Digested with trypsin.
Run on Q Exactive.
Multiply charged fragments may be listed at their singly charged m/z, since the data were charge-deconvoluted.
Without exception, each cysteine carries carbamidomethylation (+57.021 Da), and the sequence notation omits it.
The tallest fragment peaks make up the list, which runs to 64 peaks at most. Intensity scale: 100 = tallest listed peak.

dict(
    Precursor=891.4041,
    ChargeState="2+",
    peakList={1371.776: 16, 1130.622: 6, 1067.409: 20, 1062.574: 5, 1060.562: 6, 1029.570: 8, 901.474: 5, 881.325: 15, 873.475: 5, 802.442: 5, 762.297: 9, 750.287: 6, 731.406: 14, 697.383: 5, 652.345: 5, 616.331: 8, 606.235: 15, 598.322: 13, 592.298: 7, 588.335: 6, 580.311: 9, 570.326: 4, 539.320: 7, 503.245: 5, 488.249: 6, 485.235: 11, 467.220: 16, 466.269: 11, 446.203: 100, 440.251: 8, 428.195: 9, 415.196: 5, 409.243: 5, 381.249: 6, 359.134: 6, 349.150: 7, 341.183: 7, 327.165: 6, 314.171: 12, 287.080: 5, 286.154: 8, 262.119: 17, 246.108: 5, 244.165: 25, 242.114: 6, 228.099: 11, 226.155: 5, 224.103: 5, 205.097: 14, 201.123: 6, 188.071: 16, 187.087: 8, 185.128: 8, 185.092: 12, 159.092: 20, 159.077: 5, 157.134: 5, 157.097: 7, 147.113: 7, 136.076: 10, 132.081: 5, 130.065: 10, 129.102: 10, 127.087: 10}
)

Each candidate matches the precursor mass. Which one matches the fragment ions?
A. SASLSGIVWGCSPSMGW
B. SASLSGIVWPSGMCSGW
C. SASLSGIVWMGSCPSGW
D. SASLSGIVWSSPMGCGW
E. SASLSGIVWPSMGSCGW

C fits best. Matched b and y ion counts: 9 for A, 10 for B, 13 for C, 9 for D and 9 for E.

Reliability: high
Peak assignments: 157.097 internal PS-CO; 159.077 b2; 159.092 imm(W); 185.092 internal PS; 187.087 y1-H2O; 201.123 internal SL; 205.097 y1; 224.103 internal PSG-H2O; 228.099 b3-H2O; 242.114 internal PSG; 246.108 b3; 262.119 y2; 286.154 internal VW; 341.183 b4-H2O; 349.150 y3; 428.195 y4-H2O; 446.203 y4; 485.235 b6-H2O; 503.245 b6; 588.335 a7; 598.322 b7-H2O; 606.235 y5; 616.331 b7; 697.383 b8-H2O; 750.287 y7; 881.325 y8; 901.474 b9; 1067.409 y9